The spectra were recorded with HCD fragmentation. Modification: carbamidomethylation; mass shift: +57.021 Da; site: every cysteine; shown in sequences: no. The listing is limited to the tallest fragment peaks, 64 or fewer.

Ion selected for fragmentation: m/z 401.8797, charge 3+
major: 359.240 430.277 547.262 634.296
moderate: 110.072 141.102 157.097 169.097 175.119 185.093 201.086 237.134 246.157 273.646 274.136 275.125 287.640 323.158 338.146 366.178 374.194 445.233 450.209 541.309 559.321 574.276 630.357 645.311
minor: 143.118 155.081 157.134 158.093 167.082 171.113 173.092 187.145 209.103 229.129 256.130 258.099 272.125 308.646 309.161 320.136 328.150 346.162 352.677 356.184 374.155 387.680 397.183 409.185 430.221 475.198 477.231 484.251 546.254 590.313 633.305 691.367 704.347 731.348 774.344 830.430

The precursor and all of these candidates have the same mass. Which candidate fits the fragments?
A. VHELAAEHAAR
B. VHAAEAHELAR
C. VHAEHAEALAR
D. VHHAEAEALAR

VHHAEAEALAR, labeled D. In terms of matched b and y ions, the counts are 5 for A, 5 for B, 14 for C and 16 for D.

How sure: very high, 99%
Peak labels: [(175.119, "y1 +R"), (246.157, "y2 +A"), (359.240, "y3 +L"), (430.277, "y4 +A"), (559.321, "y5 +E"), (630.357, "y6 +A"), (830.430, "y8 +AE"), (484.251, "y9^2 +H"), (237.134, "b2 +VH"), (374.194, "b3 +H"), (445.233, "b4 +A"), (574.276, "b5 +E"), (287.640, "b5^2"), (645.311, "b6 +A"), (323.158, "b6^2"), (387.680, "b7^2 +E"), (158.093, "y1-NH3"), (229.129, "y2-NH3"), (541.309, "y5-H2O"), (356.184, "b3-H2O"), (173.092, "internal AE-CO"), (201.086, "internal AE"), (209.103, "internal HA"), (272.125, "internal AEA"), (275.125, "internal HH"), (320.136, "internal HAE-H2O"), (338.146, "internal HAE"), (346.162, "internal HHA"), (409.185, "internal HAEA"), (110.072, "imm H")]